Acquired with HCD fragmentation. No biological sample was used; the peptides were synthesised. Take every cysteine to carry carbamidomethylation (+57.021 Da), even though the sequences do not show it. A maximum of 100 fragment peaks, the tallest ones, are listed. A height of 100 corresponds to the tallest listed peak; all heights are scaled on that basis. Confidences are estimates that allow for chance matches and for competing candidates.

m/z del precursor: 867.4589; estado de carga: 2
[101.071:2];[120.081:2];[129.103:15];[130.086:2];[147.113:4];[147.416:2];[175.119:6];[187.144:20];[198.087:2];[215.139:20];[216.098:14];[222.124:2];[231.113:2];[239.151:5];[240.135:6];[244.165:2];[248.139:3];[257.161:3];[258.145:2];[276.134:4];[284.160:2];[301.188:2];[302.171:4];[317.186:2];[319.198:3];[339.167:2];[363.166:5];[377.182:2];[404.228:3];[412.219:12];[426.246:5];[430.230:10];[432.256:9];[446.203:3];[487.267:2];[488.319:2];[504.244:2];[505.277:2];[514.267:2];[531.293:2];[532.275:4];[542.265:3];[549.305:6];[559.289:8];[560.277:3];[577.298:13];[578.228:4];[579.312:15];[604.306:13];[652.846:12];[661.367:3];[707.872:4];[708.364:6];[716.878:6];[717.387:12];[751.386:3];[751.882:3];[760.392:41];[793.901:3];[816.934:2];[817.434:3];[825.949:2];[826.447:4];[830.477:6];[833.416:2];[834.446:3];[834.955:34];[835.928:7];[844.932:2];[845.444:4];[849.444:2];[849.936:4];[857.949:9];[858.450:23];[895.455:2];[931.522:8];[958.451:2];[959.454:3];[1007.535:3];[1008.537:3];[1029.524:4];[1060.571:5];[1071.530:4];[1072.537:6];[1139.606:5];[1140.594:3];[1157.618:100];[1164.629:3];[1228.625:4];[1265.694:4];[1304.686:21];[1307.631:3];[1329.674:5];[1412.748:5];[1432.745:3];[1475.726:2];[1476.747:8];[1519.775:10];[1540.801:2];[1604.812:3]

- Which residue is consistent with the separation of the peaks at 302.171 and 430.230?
  The peaks are 128.059 apart, matching glutamine (Q) with residue mass 128.059.

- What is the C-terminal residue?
  Lysine (K)

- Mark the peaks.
  101.071 Imm-Q | 120.081 Imm-F | 129.103 y1-18 | 130.086 y1-17 | 147.113 y1 | 187.144 a2 | 198.087 SQ-18 internal | 215.139 b2 | 216.098 SQ internal | 248.139 QF-28 internal | 258.145 y2-18 | 276.134 QF internal | 284.160 b3-18 | 302.171 b3 | 363.166 SQF internal | 412.219 b4-18 | 430.230 b4 | 432.256 y3 | 549.305 a5 | 559.289 b5-18 | 560.277 b5-17 | 577.298 b5 | 579.312 y10^2 | 604.306 y5 | 652.846 y11^2 | 707.872 y12-18^2 | 708.364 y12-17^2 | 716.878 y12^2 | 717.387 y6 | 751.386 y13-18^2 | 751.882 y13-17^2 | 760.392 y13^2 | 816.934 y14^2 | 817.434 y14^2 M+1 | 830.477 y7 | 858.450 parent-18^2 | 931.522 y8 | 1060.571 y9 | 1139.606 y10-18 | 1140.594 y10-17 | 1157.618 y10 | 1304.686 y11 | 1432.745 y12 | 1519.775 y13

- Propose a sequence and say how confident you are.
  TLSQFPETLLGDREK
Assignment confidence: 99%
Close rivals: none found

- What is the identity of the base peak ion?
  Identity of m/z 1157.618: y10 - the last 10 residues (PETLLGDREK), charge 1+.

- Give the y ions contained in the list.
  y1, y3, y5, y6, y7, y8, y9, y10, y11, y12, y13 and y14.

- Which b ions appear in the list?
  b2, b3, b4 and b5.

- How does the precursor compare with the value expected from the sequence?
  The mass error is +2.1 ppm, as the calculated m/z is 867.4571.